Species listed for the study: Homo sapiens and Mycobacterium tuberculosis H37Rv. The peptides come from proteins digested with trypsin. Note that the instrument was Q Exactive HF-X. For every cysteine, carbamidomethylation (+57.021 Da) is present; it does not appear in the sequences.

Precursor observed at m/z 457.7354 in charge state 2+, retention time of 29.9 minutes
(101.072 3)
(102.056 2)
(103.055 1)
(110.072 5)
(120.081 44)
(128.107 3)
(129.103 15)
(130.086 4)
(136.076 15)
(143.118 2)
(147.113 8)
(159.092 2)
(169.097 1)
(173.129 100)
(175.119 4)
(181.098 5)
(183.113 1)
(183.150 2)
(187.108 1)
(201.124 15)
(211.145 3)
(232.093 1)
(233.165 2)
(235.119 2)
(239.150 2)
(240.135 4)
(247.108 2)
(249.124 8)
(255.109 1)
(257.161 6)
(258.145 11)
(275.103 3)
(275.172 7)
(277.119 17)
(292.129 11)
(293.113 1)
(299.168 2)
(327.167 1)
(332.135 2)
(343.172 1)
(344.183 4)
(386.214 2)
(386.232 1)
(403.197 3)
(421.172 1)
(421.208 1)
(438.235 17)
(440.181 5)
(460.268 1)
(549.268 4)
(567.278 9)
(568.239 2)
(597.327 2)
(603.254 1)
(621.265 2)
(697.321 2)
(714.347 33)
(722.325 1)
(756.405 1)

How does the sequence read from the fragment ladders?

The precursor ion at m/z 457.7354 carries charge 2+, so its neutral mass is 913.456 Da.

Series: y; read from: C-terminus; start: water plus a proton (19.018):
y1 147.113: +128.095 = K
y2 275.172: +128.059 = Q
y3 438.235: +163.063 = Y
y4 567.278: +129.043 = E
y5 714.347: +147.069 = F
From: last y ion; to: whole peptide (MH+); difference: 200.12 = perhaps L/I + S, or T + V (order unknown)

That gives <200.12>FEYQK; these steps do not settle the rest.

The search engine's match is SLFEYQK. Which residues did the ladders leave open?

SL weighs 200.116, for the gap of 200.12.
Peptide mass: 913.455 Da (calculated).

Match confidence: 0.99
Matched peaks: {"y1": 147.11, "y2": 275.17, "y3": 438.24, "y4": 567.28, "y5": 714.35, "b2": 201.12, "y1-H2O": 129.10, "y1-NH3": 130.09, "y2-H2O": 257.16, "y2-NH3": 258.15, "y3-NH3": 421.21, "y4-H2O": 549.27, "y5-NH3": 697.32, "b2-H2O": 183.11, "a2": 173.13, "int. FE-CO": 249.12, "int. EY-H2O": 275.10, "int. FE": 277.12, "int. YQ": 292.13, "int. EY": 293.11, "int. EYQ": 421.17, "int. FEY": 440.18, "int. FEYQ": 568.24, "Imm-Q": 101.07, "Imm-E": 102.06, "Imm-F": 120.08, "Imm-Y": 136.08}